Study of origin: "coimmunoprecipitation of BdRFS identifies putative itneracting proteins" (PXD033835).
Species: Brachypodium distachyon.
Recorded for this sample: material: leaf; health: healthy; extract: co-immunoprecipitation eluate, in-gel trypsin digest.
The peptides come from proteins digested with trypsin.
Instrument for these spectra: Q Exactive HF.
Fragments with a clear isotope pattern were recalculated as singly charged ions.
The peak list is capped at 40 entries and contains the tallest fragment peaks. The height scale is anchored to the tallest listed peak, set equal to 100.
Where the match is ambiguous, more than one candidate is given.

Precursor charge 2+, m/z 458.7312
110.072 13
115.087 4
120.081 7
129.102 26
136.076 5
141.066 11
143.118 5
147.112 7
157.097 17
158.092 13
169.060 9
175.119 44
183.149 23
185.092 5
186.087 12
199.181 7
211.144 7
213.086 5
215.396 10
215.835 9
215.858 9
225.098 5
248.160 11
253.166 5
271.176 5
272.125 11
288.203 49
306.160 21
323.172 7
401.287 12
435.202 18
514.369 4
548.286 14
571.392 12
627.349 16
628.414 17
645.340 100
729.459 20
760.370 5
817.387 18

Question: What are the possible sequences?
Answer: VGDPIEMR - 0.99

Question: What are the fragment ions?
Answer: {"129.10": "a2", "157.10": "b2", "158.09": "y1-NH3", "175.12": "y1", "183.15": "int. PI-CO", "185.09": "int. DP-CO", "211.14": "int. PI", "213.09": "int. DP", "272.13": "b3", "306.16": "y2", "323.17": "y5^2+", "435.20": "y3", "548.29": "y4", "645.34": "y5", "760.37": "y6", "817.39": "y7"}

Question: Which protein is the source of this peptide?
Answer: Uncharacterized protein (LOC104582731, I1HL79), residues 674 to 681.

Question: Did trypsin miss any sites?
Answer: Missed sites: 0.